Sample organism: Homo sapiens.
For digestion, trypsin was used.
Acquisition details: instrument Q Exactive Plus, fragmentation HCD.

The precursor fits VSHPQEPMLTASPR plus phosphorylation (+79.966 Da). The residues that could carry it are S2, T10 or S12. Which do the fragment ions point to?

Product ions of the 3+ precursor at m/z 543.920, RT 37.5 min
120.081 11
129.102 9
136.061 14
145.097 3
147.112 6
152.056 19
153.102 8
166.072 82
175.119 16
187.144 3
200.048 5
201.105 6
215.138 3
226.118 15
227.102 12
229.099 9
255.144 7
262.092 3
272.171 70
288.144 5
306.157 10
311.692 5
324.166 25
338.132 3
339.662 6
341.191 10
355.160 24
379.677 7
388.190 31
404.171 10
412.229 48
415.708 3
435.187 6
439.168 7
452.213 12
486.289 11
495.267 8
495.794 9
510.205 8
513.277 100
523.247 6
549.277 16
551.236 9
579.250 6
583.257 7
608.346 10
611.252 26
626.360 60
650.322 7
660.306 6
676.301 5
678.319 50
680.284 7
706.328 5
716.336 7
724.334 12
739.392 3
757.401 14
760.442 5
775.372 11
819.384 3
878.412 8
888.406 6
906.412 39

S12, not T10, is consistent with y3 at 439.168 and y4 at 510.205. Supporting ion data: b7 2+ at 388.190, b6 at 678.319 and b8 at 906.412. Fit: S12, not S2. The position is S12, as in VSHPQEPMLTAS[Phospho]PR.

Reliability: high
Identified fragments: y1 +R (175.119); y2 +P (272.171); y3 +S[Phospho] (439.168); y4 +A (510.205); y5 +T (611.252); y6 +L (724.334); b3 +VSH (324.166); b5 +PQ (549.277); b6 +E (678.319); b6 2+ (339.662); b7 +P (775.372); b7 2+ (388.190); b8 +M (906.412); y2-NH3 (255.144); y3-H3PO4 (341.191); y4-H3PO4 (412.229); y5-H3PO4 (513.277); y6-H3PO4 (626.360); y6-H2O (706.328); y7-H3PO4 (757.401); b3-H2O (306.157); b6-H2O (660.306); b7-NH3 2+ (379.677); b8-H2O (888.406); a6 (650.322); a8 (878.412); int LT-CO (187.144); int PM-CO (201.105); int LT (215.138); int PQ (226.118); int EP (227.102); int PM (229.099); int PQE (355.160); int PQEP (452.213); int PQEPM (583.257)